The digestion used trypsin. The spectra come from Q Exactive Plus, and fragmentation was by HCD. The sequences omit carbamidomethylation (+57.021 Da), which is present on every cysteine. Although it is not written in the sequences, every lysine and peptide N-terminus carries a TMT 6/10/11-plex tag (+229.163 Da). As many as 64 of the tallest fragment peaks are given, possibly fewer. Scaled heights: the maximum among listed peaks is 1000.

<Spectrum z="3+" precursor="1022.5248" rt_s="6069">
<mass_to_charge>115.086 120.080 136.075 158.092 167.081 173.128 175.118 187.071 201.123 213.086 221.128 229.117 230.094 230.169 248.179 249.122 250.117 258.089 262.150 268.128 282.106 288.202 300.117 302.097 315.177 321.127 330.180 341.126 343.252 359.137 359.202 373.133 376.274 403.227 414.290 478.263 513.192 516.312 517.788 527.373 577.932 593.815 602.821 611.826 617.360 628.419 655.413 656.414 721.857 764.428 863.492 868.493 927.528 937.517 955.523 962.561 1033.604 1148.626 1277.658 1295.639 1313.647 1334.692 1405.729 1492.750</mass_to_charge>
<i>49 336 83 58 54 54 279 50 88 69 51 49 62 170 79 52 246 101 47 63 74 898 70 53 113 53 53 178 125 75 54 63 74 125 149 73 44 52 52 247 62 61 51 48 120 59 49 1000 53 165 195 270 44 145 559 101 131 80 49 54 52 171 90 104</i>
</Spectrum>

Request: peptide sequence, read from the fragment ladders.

The precursor, m/z 1022.5248 with charge state 3+, has neutral mass 3064.553 Da.

y series, reading in from the C-terminus, initial value water plus a proton (19.018):
y1 175.118: +156.100 = R
y2 288.202: +113.084 = L/I
y3 403.227: +115.025 = D
y4 516.312: +113.085 = L/I
y5 617.360: +101.048 = T
y6 764.428: +147.068 = F
y7 863.492: +99.064 = V
y8 962.561: +99.069 = V
y9 1033.604: +71.043 = A
y10 1148.626: +115.022 = D
y11 1277.658: +129.032 = E
y12 1334.692: +57.034 = G
y13 1405.729: +71.037 = A
y14 1492.750: +87.021 = S
From the last y ion up to MH+: 1572.81 = a gap, not read here

Take a proton (1.007) as the start and read the b series from the N-terminus:
b1 343.252: +342.245 = L/I with the terminal +229.16
b2 414.290: +71.038 = A
b3 527.373: +113.083 = L/I
b4 656.414: +129.041 = E
b6 868.493: +212.079 = a gap consistent with D + P
b7 955.523: +87.030 = S
b ion 1313.647: +358.124 = a gap, not read here

Given the precursor mass, the b ion at 1313.647 and the y ion at 1492.750 break bonds that are 260.17 apart: a gap consistent with F + L/I

Result: LALE<212.079>S<358.124><260.17>SAGEDAVVFTLDLR, incomplete where a mass is shown. I and L are not distinguished.

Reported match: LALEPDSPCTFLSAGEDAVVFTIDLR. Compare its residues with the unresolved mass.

212.079 = PD (calculated 212.080)
358.124 = PC(+57.02)T (calculated 358.131)
260.17 = FL (calculated 260.152)
The whole peptide comes to 3064.563 Da, against 3064.553 measured.

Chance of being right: 99%
What each peak is:
b4: 656.414
y2: 288.202
b7: 955.523
immonium F: 120.080
y1: 175.118
b6: 868.493
b3: 527.373
y7: 863.492
internal PCT-H2O: 341.126
y12: 1334.692
cleaved tag: 230.169
y6: 764.428
b2: 414.290
b7-H2O: 937.517
y9: 1033.604
b1: 343.252
y3: 403.227
y5: 617.360
y14: 1492.750
y8: 962.561
internal PC: 258.089
y13: 1405.729
internal LS: 201.123
y10: 1148.626
internal PCT: 359.137
internal PDS-H2O: 282.106
internal PDS: 300.117
internal PD: 213.086
internal AGED: 373.133
internal PC-CO: 230.094
a4: 628.419
y1-NH3: 158.092
b10-H2O: 1295.639
internal LS-CO: 173.128
internal GED: 302.097
internal TF: 249.122
b10: 1313.647
y4: 516.312
internal TF-CO: 221.128
internal GE: 187.071
y11: 1277.658
internal ID: 229.117
a7: 927.528